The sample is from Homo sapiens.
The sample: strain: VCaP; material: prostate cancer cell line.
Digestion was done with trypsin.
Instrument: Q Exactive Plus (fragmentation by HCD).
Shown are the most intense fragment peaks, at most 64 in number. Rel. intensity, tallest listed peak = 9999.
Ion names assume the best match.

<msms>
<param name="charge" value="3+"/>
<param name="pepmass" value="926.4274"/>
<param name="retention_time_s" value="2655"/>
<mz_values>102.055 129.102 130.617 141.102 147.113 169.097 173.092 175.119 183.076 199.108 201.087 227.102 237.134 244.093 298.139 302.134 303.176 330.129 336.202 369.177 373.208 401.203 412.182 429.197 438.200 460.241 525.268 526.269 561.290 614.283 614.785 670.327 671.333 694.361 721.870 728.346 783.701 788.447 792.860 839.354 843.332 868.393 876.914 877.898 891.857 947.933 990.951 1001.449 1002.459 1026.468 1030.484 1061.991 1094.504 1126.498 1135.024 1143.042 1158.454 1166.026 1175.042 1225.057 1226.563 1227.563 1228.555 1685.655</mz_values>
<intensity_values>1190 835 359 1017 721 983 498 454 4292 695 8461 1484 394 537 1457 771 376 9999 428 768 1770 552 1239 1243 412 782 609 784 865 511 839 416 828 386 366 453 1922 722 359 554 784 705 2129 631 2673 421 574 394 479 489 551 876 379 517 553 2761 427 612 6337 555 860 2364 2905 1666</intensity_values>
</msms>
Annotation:
147.113,y1
373.208,y3
460.241,y4
561.290,y5
788.447,y7
990.951,y17 2+
1026.468,y18 2+
1061.991,y19 2+
1126.498,y20 2+
1175.042,y21 2+
201.087,b2
330.129,b3
429.197,b4
129.102,y1-H2O
1143.042,y21-CH4SO 2+
1166.026,y21-H2O 2+
183.076,b2-H2O
102.055,a1
173.092,a2
302.134,a3
401.203,a4
199.108,int. PE-CO
227.102,int. PE
298.139,int. PEA
369.177,int. PEAA
Matches: {"(ac)-SAEVPEAASAEEQKEM(ox)EDKVTSPEK": 0.99}
Chemical formula: C114H185N29O49S | Calculated mass: 2776.2597 Da | Mass error: +0.3 ppm | Matched intensity: 60% | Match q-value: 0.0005 | Protein match: cAMP-regulated phosphoprotein 19 (ARPP19, P56211) | Location: 2-26